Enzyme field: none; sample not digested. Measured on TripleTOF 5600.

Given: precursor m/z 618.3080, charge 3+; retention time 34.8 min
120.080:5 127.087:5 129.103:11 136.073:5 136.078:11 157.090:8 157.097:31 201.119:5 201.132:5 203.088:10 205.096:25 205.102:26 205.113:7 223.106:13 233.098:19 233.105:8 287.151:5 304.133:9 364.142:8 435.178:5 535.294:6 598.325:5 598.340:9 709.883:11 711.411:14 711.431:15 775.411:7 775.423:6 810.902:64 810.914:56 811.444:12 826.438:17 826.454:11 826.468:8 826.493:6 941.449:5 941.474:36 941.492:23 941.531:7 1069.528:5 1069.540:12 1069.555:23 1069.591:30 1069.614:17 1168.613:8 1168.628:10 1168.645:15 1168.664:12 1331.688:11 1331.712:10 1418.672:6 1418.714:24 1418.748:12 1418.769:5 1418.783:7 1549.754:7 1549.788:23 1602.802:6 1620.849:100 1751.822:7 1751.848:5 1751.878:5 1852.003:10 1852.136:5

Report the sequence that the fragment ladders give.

Precursor m/z 618.3080 at 3+ works out to 1851.902 Da neutral mass.

Beginning at water plus a proton (19.018), read the y ions from the C-terminus:
y ion 598.340: +579.322 = a gap, left open
y ion 711.411: +113.071 = L/I
y ion 826.438: +115.027 = D
y ion 941.474: +115.036 = D
y ion 1069.555: +128.081 = K
y ion 1168.628: +99.073 = V
y ion 1331.688: +163.060 = Y
y ion 1751.848: +420.160 = a gap, left open
Gap between the last y ion and the whole peptide (MH+): 101.06 = T

b series read N-terminus first; origin at a proton (1.007):
b2 233.098: +232.091 = tentatively M + T, order unknown
b3 304.133: +71.035 = A
b4 435.178: +131.045 = M

Joining the ladders at b 233.098 and y 1751.848: 131.03 = M
Joining the ladders at b 435.178 and y 1331.688: 87.05 = S

That gives TMAMSYVKDDL{579.322}; these steps do not settle the rest. L stands for leucine or isoleucine, which have the same mass.

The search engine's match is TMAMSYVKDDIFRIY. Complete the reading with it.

The gap of 579.322 is FRIY, calculated 579.317.
Total: 1851.890 Da calculated, 1851.902 Da from the precursor.

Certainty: very strong
Marked peaks: 120.080: immonium F, 136.078: immonium Y, 203.088: internal MA, 205.102: a2, 233.098: b2, 304.133: b3, 435.178: b4, 535.294: y8 2+, 598.340: y4, 709.883: y11 2+, 711.411: y5, 775.411: y12 2+, 810.914: y13 2+, 826.438: y6, 941.474: y7, 1069.555: y8, 1168.628: y9, 1331.688: y10, 1418.748: y11, 1549.788: y12, 1602.802: y13-H2O, 1620.849: y13, 1751.848: y14